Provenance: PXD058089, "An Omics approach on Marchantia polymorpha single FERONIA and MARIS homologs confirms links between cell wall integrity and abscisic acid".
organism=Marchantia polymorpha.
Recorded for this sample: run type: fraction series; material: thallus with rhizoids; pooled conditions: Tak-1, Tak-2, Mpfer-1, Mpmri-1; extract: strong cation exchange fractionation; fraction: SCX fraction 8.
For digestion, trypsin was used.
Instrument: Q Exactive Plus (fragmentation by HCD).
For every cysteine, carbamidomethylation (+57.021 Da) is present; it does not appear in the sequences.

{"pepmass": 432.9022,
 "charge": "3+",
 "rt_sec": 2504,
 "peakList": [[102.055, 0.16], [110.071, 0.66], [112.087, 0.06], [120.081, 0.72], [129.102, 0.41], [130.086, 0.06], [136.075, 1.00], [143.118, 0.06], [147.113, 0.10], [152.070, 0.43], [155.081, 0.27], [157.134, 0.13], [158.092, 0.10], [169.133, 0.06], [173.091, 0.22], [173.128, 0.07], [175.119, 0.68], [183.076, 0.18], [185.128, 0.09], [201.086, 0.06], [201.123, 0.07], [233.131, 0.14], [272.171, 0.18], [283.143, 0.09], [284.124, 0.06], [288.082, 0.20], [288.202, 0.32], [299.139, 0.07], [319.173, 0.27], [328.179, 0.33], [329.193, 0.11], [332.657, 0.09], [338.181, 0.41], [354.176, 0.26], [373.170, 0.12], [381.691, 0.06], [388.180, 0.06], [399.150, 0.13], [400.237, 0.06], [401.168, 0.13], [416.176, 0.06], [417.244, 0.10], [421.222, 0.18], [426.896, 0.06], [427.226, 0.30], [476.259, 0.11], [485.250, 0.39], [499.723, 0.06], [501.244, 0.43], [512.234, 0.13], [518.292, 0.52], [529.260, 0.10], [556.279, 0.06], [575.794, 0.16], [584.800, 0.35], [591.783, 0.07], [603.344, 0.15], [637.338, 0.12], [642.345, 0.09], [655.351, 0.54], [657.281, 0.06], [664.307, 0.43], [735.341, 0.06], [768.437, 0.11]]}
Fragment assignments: 175.119 -> y1 +R; 288.202 -> y2 +L; 417.244 -> y3 +E; 518.292 -> y4 +T; 655.351 -> y5 +H; 328.179 -> y5^2+; 768.437 -> y6 +I; 584.800 -> y10^2+; 416.176 -> b4; 529.260 -> b5 +L; 642.345 -> b6 +I; 158.092 -> y1-NH3; 637.338 -> y5-H2O; 319.173 -> y5-H2O^2+; 575.794 -> y10-H2O^2+; 283.143 -> b3-H2O; 284.124 -> b3-NH3; 399.150 -> b4-NH3; 512.234 -> b5-NH3; 381.691 -> b7-NH3^2+; 388.180 -> a4; 426.896 -> parent-H2O^3+; 427.226 -> parent-NH3^3+; 288.082 -> internal GDD; 401.168 -> internal GDDL; 102.055 -> immonium E; 110.071 -> immonium H; 112.087 -> immonium R-NH3
Peptide: KGDDLIHTELR, probability 99%
Molecular formula: C55H93N17O19
Mass error: +1.1 ppm
Matched intensity: 45%
Cleavages seen: 8 of 10
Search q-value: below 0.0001